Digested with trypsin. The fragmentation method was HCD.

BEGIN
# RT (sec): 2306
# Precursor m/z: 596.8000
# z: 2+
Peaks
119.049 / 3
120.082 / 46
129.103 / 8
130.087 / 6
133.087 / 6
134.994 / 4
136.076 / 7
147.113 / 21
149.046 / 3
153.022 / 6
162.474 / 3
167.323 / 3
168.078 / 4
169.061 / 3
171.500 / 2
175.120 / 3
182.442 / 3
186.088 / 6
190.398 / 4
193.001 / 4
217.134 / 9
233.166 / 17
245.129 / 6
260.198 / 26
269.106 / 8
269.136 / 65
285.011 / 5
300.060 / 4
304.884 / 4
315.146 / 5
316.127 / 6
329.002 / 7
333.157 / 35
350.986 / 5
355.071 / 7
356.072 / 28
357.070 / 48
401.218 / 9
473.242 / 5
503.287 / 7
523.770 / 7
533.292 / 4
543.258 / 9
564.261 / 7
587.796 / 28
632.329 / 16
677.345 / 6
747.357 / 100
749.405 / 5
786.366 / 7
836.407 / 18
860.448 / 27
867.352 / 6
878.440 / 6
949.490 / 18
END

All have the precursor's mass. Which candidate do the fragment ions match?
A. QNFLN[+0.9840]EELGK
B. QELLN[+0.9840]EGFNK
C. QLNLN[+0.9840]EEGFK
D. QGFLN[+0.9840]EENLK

Best fit: D

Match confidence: very strong, 99%
Annotated peaks:
y6 747.357
imm(F) 120.082
b3 333.157
prec-H2O^2 587.796
y7 860.448
y2 260.198
y1 147.113
y5 632.329
b5-H2O 543.258
y1-H2O 129.103
y4 503.287
b3-NH3 316.127
y1-NH3 130.087
b2 186.088
b3-H2O 315.146
b2-H2O 168.078
b2-NH3 169.061